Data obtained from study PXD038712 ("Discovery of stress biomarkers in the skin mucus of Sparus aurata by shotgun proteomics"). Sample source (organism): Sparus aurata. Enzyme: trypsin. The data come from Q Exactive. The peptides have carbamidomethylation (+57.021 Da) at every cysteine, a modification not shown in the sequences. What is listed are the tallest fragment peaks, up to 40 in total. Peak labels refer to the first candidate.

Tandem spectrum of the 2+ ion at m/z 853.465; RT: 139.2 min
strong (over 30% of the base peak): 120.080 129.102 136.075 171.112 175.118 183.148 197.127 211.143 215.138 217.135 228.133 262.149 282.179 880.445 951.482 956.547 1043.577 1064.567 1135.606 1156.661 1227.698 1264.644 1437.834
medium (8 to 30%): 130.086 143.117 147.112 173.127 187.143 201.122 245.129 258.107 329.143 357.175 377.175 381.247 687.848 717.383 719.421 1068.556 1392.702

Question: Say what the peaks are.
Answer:
mz,ion
175.118,y1 +R
262.149,y2 +S
377.175,y3 +D
717.383,y6 +NLI
880.445,y7 +Y
951.482,y8 +A
1064.567,y9 +L
1135.606,y10 +A
1264.644,y11 +E
1392.702,y12 +Q
215.138,b2 +IT
687.848,y12-H2O++
197.127,b2-H2O
187.143,a2
173.127,internal TV-CO
201.122,internal TV
228.133,internal VQ
258.107,internal QE
329.143,internal QEA
357.175,internal VQE
136.075,imm. Y

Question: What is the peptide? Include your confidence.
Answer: ITVQEALAYNLIDSR
Estimated probability: 90%
Looks chimeric with: VAVPLAISGGQIAILER (2+, m/z 854.01): b2 171.112, y9 956.547, y10 1043.577, y11 1156.661, y12 1227.698, y14 1437.834